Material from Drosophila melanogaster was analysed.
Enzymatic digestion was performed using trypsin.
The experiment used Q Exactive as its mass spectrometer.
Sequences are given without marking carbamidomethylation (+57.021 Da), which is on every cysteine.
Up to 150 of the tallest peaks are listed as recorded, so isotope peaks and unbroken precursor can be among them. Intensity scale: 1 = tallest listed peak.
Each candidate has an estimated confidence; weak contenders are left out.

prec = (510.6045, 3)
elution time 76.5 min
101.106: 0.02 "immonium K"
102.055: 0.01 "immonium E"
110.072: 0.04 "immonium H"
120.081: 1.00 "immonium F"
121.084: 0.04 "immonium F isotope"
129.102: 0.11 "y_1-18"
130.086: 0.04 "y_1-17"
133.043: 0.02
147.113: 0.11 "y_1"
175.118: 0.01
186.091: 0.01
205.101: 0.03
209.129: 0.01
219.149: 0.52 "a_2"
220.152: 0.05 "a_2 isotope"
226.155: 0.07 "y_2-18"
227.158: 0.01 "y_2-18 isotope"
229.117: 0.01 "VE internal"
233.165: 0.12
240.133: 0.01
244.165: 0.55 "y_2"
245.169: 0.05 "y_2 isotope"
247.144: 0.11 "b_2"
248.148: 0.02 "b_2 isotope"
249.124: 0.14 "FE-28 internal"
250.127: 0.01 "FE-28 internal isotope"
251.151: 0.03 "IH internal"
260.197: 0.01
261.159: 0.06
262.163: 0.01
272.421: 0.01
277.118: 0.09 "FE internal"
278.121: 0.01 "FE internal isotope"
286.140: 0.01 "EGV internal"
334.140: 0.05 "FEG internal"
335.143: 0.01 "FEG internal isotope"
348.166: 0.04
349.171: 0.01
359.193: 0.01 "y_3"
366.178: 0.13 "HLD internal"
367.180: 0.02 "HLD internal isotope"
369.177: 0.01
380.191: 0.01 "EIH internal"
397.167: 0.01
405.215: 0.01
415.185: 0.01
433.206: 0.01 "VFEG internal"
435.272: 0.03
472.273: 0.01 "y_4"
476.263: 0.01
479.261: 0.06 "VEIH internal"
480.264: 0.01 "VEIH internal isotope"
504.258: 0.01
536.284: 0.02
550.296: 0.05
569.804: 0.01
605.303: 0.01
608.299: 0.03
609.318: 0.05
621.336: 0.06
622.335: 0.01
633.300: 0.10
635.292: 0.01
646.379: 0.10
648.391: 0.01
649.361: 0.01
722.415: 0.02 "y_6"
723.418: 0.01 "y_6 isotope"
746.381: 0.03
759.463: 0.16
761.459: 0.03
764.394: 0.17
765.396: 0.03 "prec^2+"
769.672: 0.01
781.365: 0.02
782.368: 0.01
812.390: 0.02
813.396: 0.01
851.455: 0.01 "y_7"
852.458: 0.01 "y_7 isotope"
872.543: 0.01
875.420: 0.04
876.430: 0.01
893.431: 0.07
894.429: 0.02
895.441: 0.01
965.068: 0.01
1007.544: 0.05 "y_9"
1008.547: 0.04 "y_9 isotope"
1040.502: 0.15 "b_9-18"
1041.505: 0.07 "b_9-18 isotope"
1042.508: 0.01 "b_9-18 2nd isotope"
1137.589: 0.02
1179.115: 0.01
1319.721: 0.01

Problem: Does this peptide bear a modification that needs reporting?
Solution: Nope.

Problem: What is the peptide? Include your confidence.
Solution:
1. FVFEGVEIHLDPK (confident, 99%)

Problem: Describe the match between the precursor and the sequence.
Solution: The calculated value is m/z 510.6048, and the resulting error is -0.6 ppm.

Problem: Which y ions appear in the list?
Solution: y1, y2, y3, y4, y6, y7 and y9.

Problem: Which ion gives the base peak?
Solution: The peak at m/z 120.081 belongs to immonium F, i.e. the immonium ion of phenylalanine.